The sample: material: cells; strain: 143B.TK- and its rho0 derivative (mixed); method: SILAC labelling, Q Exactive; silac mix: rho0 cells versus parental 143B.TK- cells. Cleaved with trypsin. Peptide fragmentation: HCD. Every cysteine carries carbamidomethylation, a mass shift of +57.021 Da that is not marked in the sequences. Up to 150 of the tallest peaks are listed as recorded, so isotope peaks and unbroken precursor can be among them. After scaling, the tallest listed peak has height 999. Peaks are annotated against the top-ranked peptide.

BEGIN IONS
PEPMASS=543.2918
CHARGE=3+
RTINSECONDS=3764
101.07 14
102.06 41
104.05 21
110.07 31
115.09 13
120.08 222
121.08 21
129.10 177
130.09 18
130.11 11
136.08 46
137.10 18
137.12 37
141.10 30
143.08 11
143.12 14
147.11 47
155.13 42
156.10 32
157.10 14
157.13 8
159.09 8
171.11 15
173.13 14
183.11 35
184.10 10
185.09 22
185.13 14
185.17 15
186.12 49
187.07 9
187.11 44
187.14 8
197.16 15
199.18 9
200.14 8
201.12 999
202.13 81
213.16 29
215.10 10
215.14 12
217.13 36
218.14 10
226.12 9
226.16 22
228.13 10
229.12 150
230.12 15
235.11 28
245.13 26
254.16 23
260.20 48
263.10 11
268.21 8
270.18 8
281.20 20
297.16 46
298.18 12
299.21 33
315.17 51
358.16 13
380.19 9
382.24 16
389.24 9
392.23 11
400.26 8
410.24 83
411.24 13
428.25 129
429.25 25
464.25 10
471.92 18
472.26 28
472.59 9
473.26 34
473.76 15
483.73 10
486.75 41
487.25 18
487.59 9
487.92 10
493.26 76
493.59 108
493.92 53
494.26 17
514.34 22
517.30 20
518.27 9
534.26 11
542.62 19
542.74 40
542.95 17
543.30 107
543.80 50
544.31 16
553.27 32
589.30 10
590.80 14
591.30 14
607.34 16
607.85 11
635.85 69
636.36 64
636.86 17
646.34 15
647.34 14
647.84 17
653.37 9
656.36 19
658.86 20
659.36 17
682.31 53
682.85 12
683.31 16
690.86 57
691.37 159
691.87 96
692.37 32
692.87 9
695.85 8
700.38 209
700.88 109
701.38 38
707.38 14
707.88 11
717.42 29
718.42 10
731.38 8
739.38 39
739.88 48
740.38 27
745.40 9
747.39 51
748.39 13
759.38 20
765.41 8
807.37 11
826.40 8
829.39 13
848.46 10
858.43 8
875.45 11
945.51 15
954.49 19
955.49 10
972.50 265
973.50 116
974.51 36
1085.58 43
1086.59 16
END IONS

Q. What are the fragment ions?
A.
147.11: y(1) +K
260.20: y(2) +L
389.24: y(3) +E
517.30: y(4) +Q
646.34: y(5) +E
747.39: y(6) +T
875.45: y(7) +Q
972.50: y(8) +P
486.75: y(8)²⁺
1085.58: y(9) +L
607.34: y(10)²⁺ +K
635.85: y(11)²⁺ +G
700.38: y(12)²⁺ +E
229.12: b(2) +DI
358.16: b(3) +E
656.36: b(6) +GKL
129.10: y(1)-H2O
130.09: y(1)-NH3
954.49: y(8)-H2O
691.37: y(12)-H2O²⁺
201.12: a(2)
186.12: int GK
187.07: int EG
226.12: int PQ
297.16: int EGK-H2O
299.21: int GKL
315.17: int EGK
428.25: int IEGK
101.07: immonium Q
102.06: immonium E
130.11: y(1)-H2O+i
202.13: a(2)+i
230.12: b(2)+i
429.25: int IEGK+i
487.25: y(8)²⁺+i
607.85: y(10)²⁺+i
636.36: y(11)²⁺+i
636.86: y(11)²⁺+2i
691.87: y(12)-H2O²⁺+i
692.37: y(12)-H2O²⁺+2i
692.87: y(12)-H2O²⁺+3i
700.88: y(12)²⁺+i
701.38: y(12)²⁺+2i
748.39: y(6)+i
955.49: y(8)-H2O+i
973.50: y(8)+i
974.51: y(8)+2i
1086.59: y(9)+i

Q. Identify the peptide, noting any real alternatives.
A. DIEGKLPQTEQELK
Posterior probability: 0.99

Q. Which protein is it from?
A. Structural maintenance of chromosomes protein 4 (SMC4, Q9NTJ3), residues 543 to 556.

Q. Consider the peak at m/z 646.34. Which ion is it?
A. The annotation at m/z 646.34 is y(5), which stands for the last 5 residues (EQELK), charge 1+.